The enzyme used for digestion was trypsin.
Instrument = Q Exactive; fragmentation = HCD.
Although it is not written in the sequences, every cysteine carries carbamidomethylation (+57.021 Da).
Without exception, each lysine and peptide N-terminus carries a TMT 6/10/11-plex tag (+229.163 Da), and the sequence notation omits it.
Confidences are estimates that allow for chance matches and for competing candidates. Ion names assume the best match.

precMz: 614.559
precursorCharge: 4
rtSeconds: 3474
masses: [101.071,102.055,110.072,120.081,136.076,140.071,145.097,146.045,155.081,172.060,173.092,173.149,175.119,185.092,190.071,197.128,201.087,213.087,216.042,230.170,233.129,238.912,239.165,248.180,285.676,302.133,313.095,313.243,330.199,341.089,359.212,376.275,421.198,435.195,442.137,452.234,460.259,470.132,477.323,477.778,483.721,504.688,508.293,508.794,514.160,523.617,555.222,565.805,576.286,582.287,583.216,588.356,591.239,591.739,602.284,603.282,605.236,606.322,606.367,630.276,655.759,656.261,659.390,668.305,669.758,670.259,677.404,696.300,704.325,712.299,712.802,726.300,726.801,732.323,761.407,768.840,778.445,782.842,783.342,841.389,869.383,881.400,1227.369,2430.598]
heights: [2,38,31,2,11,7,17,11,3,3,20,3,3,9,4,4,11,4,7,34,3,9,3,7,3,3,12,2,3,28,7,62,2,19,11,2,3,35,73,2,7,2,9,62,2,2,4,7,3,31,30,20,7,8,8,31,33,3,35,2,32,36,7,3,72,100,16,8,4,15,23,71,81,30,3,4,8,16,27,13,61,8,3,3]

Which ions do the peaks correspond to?
E immonium (102.06), H immonium (110.07), Y immonium (136.08), internal-TA-CO (145.10), internal-TA-H2O (155.08), internal-TA (173.09), internal-AE (201.09), Y(ph) immonium (216.04), intact tag (230.17), y2 2+ (239.17), internal-TAE (302.13), internal-PY[Phospho]-CO (313.10), y4-H2O 2+ (330.20), internal-PY[Phospho] (341.09), b1 (359.21), y1 (376.28), b5 2+ (435.20), a2 (460.26), internal-PY[Phospho]E (470.13), y2 (477.32), b6 2+ (483.72), internal-PY[Phospho]EL (583.22), y3-H2O (588.36), b3 (603.28), b7 2+ (605.24), y3 (606.37), y4-H2O (659.39), b8 2+ (669.76), b8 2+ 13C (670.26), y4 (677.40), internal-PY[Phospho]ELL (696.30), a4 (704.33), b9 2+ (726.30), b9 2+ 13C (726.80), b4 (732.32), y5 (778.45), b10 2+ (782.84), b10 2+ 13C (783.34), a5 (841.39), b5 (869.38)

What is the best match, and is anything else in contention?
EEDEHPY[Phospho]ELLLTAETK - high